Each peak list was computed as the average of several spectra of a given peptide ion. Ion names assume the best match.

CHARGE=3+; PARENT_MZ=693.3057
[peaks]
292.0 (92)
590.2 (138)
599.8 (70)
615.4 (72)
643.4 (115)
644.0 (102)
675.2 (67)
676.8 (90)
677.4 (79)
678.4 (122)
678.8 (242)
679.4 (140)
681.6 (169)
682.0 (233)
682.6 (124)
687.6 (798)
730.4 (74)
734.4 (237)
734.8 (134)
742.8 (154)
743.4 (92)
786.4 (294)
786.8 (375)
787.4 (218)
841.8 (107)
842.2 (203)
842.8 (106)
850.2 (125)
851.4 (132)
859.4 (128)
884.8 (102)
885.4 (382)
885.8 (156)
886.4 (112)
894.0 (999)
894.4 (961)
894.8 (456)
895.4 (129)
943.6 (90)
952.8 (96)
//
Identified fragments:
615.4  y5
730.4  y6 +D
599.8  y10++
643.4  y11++ +S
678.8  y12++ +A
742.8  y13++ +Q
786.8  y14++ +S
894.0  y16++ +SQ
292.0  b2 +C(+57.02)M
675.2  b12++
851.4  b15++ +DTH
952.8  b17++ +SD
943.6  b17-H2O++
687.6  p-H2O+++
Suggested sequence: C(+57.02)MSQSQASLNLQDTHSDR [very high]
PTMs: carbamidomethylation on C1 | Chemical formula: C80H132N28O33S2 | Monoisotopic mass: 2076.8953 Da | Matched intensity: 40% | Bond coverage: 10 of 17 | Order taken from the database: C1-M2, S3-Q4, L9-Q12, T14-H15, S16-D17

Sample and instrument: Source organism: Danio rerio. The fragments were produced by CID. Fragment m/z values are accurate only to about 0.5.